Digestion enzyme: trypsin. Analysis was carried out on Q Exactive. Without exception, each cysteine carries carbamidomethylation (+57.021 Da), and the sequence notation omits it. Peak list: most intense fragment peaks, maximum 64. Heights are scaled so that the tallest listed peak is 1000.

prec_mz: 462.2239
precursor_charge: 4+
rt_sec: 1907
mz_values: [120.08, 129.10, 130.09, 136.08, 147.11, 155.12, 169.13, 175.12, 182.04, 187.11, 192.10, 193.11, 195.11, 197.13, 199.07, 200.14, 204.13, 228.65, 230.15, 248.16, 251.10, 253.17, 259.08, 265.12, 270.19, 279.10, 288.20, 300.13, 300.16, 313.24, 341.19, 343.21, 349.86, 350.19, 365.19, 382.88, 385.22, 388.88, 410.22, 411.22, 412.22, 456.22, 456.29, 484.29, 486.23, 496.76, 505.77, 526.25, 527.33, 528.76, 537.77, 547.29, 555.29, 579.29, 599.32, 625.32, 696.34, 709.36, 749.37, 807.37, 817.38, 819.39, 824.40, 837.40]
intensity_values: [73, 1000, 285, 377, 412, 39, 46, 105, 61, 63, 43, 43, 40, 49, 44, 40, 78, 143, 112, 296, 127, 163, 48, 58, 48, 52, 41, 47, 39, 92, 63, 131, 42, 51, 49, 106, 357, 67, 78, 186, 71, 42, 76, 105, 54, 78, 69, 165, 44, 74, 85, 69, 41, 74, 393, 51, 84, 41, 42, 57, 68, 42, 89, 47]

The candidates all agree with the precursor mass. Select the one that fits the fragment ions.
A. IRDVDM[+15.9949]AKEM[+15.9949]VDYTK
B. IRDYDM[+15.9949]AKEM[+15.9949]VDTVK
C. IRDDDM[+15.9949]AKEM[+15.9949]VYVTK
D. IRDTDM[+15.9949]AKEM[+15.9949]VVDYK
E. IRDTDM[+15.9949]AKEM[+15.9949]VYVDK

IRDVDM[+15.9949]AKEM[+15.9949]VDYTK, labeled A. Count of matched b and y ions: 13 for A, 5 for B, 5 for C, 4 for D and 4 for E.

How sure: 0.99
Fragment ions: 129.10 -> y1-H2O | 130.09 -> y1-NH3 | 136.08 -> Imm-Y | 147.11 -> y1 | 193.11 -> b3++ | 200.14 -> AK internal | 230.15 -> y2-H2O | 248.16 -> y2 | 251.10 -> DY-CO internal | 253.17 -> b2-NH3 | 265.12 -> YT internal | 270.19 -> b2 | 279.10 -> DY internal | 300.16 -> b5++ | 385.22 -> b3 | 411.22 -> y3 | 456.29 -> a4 | 484.29 -> b4 | 486.23 -> RDVD internal | 526.25 -> y4 | 528.76 -> b9-H2O++ | 537.77 -> b9++ | 599.32 -> b5 | 625.32 -> y5 | 817.38 -> b7 | 837.40 -> y7-CH4SO